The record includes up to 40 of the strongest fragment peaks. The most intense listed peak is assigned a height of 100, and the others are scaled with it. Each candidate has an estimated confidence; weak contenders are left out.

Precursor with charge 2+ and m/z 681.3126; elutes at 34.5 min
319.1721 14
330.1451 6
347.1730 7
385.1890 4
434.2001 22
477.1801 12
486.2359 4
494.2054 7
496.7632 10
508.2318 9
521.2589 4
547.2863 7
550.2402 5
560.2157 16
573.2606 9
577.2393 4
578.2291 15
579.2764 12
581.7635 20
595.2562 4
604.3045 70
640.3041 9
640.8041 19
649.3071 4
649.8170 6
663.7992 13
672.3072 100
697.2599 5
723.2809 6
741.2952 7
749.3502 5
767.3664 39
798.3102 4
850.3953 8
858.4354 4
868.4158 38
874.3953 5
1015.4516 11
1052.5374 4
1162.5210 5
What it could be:
1. QAFM(+15.99)TYGIDGSR (confident, 99%)
Modified residues: oxidation on M4; Chemical formula: C58H88N16O20S; Explained intensity: 74%; Backbone bonds with an ion: 8 of 11; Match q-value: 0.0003; Precursor neutral mass: 1360.611 Da
Annotated peaks:
672.3072: precursor-H2O²⁺
604.3045: y6
767.3664: y7
868.4158: y8
434.2001: y4
581.7635: y10²⁺
578.2291: b5-NH3
319.1721: y3
477.1801: b4-NH3
1015.4516: y9
508.2318: y9²⁺
547.2863: y5
494.2054: b4
741.2952: b6-NH3
347.1730: b3
330.1451: b3-NH3
1162.5210: y10
749.3502: y7-H2O
577.2393: b5-H2O
595.2562: b5
798.3102: b7-NH3

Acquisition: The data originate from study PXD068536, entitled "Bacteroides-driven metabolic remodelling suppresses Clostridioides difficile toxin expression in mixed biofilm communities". Sample organism: Phocaeicola dorei CL02T00C15. The study asks how Bacteroides species change Clostridioides difficile toxin expression in mixed biofilms. Proteomics compares Phocaeicola (Bacteroides) dorei biofilms grown alone with biofilms co-cultured with C. difficile, three biological replicates each. Experimental condition: strain: CL02T00C15; medium: SAB+ broth. Protease: trypsin. Mass spectrometer: timsTOF Pro.